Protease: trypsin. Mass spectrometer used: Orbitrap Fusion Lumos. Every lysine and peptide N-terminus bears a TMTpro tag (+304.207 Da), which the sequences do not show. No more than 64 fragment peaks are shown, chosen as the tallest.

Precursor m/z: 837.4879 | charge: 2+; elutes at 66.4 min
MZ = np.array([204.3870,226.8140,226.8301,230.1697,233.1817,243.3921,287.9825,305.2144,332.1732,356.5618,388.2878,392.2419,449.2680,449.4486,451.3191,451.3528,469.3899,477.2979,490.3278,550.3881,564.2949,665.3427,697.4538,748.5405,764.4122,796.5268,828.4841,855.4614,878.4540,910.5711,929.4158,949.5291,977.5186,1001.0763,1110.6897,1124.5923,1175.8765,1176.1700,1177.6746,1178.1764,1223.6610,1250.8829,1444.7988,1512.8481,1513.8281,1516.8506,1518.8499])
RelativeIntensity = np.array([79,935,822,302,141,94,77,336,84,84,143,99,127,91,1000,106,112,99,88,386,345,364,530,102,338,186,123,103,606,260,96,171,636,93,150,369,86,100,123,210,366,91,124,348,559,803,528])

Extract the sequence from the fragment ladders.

A precursor at m/z 837.4879 with charge 2+ means a neutral mass of 1672.961 Da.

Series: y; read from: C-terminus; start: water plus a proton (19.018):
y1 451.3191: +432.3013 = K(+304.21)
y2 550.3881: +99.0690 = V
y3 697.4538: +147.0657 = F
y4 796.5268: +99.0730 = V
y5 910.5711: +114.0443 = N
y7 1110.6897: +200.1186 = a gap, perhaps L/I + S, or T + V
Intact peptide (MH+) less the final y ion: 563.28 = residues left unassigned

The b-ion series, read from the N-terminus, with a start of 1.007 (one proton):
b1 392.2419: +391.2346 = S with the terminal +304.21
b2 449.2680: +57.0261 = G
b3 564.2949: +115.0269 = D
b4 665.3427: +101.0478 = T
b5 764.4122: +99.0695 = V
b6 878.4540: +114.0418 = N
b7 977.5186: +99.0646 = V
b8 1124.5923: +147.0737 = F
b9 1223.6610: +99.0687 = V
Remainder from the last b ion to MH+ minus water: 432.30 = K(+304.21)

The peptide matched here is SGDTVNVFVK; its mass is calculated as 1672.965 Da.

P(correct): 99%
Peak annotations: 305.2144 (intact tag), 392.2419 (b1), 449.2680 (b2), 451.3191 (y1), 550.3881 (y2), 564.2949 (b3), 665.3427 (b4), 697.4538 (y3), 764.4122 (b5), 796.5268 (y4), 828.4841 (precursor-H2O 2+), 878.4540 (b6), 910.5711 (y5), 949.5291 (a7), 977.5186 (b7), 1110.6897 (y7), 1124.5923 (b8), 1223.6610 (b9)